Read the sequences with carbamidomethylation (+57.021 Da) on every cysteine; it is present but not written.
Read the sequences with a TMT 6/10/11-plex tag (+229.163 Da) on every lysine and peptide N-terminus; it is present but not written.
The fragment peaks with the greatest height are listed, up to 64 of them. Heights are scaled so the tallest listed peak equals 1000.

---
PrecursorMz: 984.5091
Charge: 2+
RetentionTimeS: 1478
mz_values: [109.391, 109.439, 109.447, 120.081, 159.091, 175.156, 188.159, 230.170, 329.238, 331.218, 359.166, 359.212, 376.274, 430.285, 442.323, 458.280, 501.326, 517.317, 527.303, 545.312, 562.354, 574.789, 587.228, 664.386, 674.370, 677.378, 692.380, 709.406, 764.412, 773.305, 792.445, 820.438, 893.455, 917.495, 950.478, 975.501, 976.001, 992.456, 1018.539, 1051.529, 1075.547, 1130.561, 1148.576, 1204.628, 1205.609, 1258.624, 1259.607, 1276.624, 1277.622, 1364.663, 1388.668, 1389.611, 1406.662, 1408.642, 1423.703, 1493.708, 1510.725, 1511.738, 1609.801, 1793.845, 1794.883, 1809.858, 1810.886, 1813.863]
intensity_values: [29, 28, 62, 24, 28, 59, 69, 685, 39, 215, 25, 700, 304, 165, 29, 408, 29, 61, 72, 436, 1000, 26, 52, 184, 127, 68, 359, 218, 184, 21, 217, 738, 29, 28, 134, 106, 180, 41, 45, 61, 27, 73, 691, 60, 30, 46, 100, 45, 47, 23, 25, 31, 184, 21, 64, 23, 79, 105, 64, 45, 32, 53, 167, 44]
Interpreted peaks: 376.274 -> y1, 562.354 -> y2, 677.378 -> y3, 764.412 -> y4, 893.455 -> y5, 950.478 -> y6, 1051.529 -> y7, 1148.576 -> y8, 574.789 -> y8++, 1276.624 -> y9, 1423.703 -> y10, 1510.725 -> y11, 1609.801 -> y12, 359.212 -> b1, 458.280 -> b2, 545.312 -> b3, 692.380 -> b4, 820.438 -> b5, 917.495 -> b6, 1018.539 -> b7, 1406.662 -> b11, 1130.561 -> y8-H2O, 1258.624 -> y9-H2O, 1259.607 -> y9-NH3, 1493.708 -> y11-NH3, 527.303 -> b3-H2O, 674.370 -> b4-H2O, 331.218 -> a1, 430.285 -> a2, 517.317 -> a3, 664.386 -> a4, 792.445 -> a5, 975.501 -> parent-H2O++, 976.001 -> parent-NH3++, 587.228 -> int(PTGESD), 120.081 -> F immonium, 159.091 -> W immonium, 230.170 -> tag ion, 1277.622 -> y9 isotope, 1511.738 -> y11 isotope
Best hit: EVSFQPTGESDWK
Chance of being right: 99%
PTMs: only the fixed ones; Formula: C83[13C]8H136N18[15N]2O28; Monoisotopic mass: 1967.0042 Da; Precursor error: -0.3 ppm; Residues the ladder does not order: none

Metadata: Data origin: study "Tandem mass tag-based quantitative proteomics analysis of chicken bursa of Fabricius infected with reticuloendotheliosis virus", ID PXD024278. Sample organism: Gallus gallus. The study examines how reticuloendotheliosis virus infection changes the proteome of the chicken bursa of Fabricius over time. Uninfected control chickens were compared with chickens 7, 14, 21 and 28 days after intraperitoneal infection, three chickens per group, using TMT labelling with all groups pooled in each multiplexed set. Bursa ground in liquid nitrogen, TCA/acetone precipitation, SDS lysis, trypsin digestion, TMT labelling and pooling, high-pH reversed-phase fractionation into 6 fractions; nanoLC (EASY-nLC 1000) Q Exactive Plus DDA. The proteins were cleaved with trypsin. Fragmentation was carried out by HCD, with Q Exactive Plus as the instrument.